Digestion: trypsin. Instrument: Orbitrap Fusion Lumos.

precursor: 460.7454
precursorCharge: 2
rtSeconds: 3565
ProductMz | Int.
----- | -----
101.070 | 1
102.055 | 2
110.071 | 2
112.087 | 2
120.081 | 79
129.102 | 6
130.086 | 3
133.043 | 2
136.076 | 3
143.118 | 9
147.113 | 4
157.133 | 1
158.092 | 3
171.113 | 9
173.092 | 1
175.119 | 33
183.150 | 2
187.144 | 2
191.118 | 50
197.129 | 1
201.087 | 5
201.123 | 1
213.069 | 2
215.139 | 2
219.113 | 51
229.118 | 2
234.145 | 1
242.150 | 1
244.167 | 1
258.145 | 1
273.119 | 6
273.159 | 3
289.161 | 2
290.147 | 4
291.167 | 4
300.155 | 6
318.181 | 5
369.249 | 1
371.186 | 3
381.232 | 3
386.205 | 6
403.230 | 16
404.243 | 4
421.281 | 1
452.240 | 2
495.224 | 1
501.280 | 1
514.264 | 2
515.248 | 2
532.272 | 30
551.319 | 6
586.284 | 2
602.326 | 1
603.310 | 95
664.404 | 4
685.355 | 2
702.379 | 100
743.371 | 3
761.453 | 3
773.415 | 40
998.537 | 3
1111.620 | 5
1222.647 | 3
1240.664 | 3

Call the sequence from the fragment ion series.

A precursor at m/z 460.7454 with charge 2+ means a neutral mass of 919.476 Da.

y series from the C-terminal end, starting value H2O + H+ (19.018):
y1 175.119: +156.101 = R
y2 290.147: +115.028 = a gap consistent with D
y3 403.230: +113.083 = L/I
y4 532.272: +129.042 = E
y5 603.310: +71.038 = A
y6 702.379: +99.069 = V
y7 773.415: +71.036 = A
Intact peptide (MH+) less the final y ion: 147.07 = F

b ions read from the N-terminal end; the starting point is a proton (1.007):
b2 219.113: +218.106 = a gap that could be A + F
b3 318.181: +99.068 = V

What the steps support is FAVAEL<gap 115.028>R; they leave the rest open. Each L may be isoleucine.

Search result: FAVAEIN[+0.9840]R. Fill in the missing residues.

Gap 115.028 -> N[+0.9840] (115.027)
The whole peptide comes to 919.476 Da, against 919.476 measured.

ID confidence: confident
Ions assigned: y1 at 175.12, y2 at 290.15, y3 at 403.23, y4 at 532.27, y5 at 603.31, y6 at 702.38, y7 at 773.42, b2 at 219.11, b3 at 318.18, y1-NH3 at 158.09, y2-NH3 at 273.12, y3-NH3 at 386.21, y4-H2O at 514.26, y4-NH3 at 515.25, y5-NH3 at 586.28, y6-NH3 at 685.36, a2 at 191.12, AV-CO internal at 143.12, AV internal at 171.11, AE-CO internal at 173.09, AE internal at 201.09, IN[+0.9840]-CO internal at 201.12, IN[+0.9840] internal at 229.12, AVA internal at 242.15, VAE internal at 300.16, immonium E at 102.06, immonium R-NH3 at 112.09, immonium F at 120.08